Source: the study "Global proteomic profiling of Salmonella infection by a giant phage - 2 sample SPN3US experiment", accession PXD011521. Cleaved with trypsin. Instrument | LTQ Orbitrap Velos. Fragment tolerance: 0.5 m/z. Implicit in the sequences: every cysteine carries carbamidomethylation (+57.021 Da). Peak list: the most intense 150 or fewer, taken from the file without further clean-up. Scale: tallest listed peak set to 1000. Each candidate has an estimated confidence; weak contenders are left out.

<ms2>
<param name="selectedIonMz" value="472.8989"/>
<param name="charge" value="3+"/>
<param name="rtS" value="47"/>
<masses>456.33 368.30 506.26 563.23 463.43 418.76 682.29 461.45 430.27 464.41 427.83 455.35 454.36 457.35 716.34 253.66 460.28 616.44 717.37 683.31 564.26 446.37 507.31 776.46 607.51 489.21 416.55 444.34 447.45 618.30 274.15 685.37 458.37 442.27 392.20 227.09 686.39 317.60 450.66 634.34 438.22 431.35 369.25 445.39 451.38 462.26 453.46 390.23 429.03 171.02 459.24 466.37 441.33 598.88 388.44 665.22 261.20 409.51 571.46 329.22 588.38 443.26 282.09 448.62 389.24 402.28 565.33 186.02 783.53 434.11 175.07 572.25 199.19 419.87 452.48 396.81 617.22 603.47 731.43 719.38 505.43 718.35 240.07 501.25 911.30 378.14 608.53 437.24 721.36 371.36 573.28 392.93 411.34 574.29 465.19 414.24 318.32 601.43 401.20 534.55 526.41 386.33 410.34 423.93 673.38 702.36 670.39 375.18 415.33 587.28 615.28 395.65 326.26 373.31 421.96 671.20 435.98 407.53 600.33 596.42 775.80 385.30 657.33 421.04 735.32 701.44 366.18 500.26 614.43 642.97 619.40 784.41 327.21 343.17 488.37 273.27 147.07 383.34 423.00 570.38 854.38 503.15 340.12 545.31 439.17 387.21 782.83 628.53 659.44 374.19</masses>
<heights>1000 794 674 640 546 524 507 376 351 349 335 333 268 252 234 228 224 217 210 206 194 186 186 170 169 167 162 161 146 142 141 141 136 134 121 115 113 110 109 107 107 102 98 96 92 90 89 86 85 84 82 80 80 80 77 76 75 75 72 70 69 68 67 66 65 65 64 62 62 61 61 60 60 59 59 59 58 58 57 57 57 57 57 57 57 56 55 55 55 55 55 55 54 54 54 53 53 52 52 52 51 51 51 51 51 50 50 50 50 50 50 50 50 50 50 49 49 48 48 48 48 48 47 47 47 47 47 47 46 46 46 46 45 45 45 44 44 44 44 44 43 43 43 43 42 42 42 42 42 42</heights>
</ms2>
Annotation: 506.26 = y4, 253.66 = y4^2+, 563.23 = y5, 634.34 = y6, 317.60 = y6^2+, 735.32 = y7, 368.30 = y7^2+, 453.46 = y9^2+, 616.44 = y11^2+, 186.02 = b2, 682.29 = b6, 854.38 = b8, 427.83 = b8^2+, 456.33 = b9^2+, 489.21 = y4-NH3, 418.76 = b8-H2O^2+, 392.20 = b7^2+ or y3-NH3, 507.31 = y4 M+1, 564.26 = y5 M+1, 683.31 = b6 M+1
Plausible peptides:
- GQYYGITAGPAYR: 99%
Mods: none
Formula: C65H93N17O19
Calculated mass: 1415.6834 Da
Share of listed intensity explained: 36%
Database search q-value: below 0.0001
Precursor neutral mass: 1415.675 Da
Residues whose order the peaks leave open: G1-Q2, G5-I6, P10-R13